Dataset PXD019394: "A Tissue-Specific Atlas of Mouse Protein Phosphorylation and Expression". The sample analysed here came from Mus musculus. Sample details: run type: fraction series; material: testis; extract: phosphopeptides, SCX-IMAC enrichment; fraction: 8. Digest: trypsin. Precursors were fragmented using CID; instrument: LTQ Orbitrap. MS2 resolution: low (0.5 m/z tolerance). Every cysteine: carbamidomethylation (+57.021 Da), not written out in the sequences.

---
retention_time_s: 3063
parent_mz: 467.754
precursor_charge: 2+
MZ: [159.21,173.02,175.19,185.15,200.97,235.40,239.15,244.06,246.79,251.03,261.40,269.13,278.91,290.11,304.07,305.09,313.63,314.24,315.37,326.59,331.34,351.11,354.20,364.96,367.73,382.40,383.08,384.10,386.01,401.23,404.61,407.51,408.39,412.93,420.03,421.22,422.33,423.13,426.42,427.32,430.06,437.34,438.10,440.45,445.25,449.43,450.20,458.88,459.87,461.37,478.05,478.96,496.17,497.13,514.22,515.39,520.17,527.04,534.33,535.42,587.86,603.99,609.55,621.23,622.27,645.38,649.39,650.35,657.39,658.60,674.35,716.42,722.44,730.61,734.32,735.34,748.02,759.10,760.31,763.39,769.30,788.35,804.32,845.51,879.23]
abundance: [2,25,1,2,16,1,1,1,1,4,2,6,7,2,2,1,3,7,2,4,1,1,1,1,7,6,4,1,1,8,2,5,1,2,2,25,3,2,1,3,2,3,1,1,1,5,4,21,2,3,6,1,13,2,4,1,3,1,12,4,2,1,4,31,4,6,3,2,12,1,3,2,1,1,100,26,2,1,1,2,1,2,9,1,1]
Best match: SILSLMDR - 0.99
PTMs: none
Theoretical neutral mass: 933.4954 Da
Backbone bonds with an ion: 5 of 7
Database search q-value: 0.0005
Taxon: Mus musculus
Measured neutral mass: 933.493 Da
What each peak is: 173.02 a_2; 200.97 b_2; 314.24 b_3; 367.73 y_6²⁺; 401.23 b_4; 421.22 y_3; 422.33 y_3 M+1; 458.88 parent-H2O²⁺; 496.17 b_5-H2O; 497.13 b_5-H2O M+1; 514.22 b_5; 515.39 b_5 M+1; 534.33 y_4; 535.42 y_4 M+1; 621.23 y_5; 622.27 y_5 M+1; 645.38 b_6; 734.32 y_6; 735.34 y_6 M+1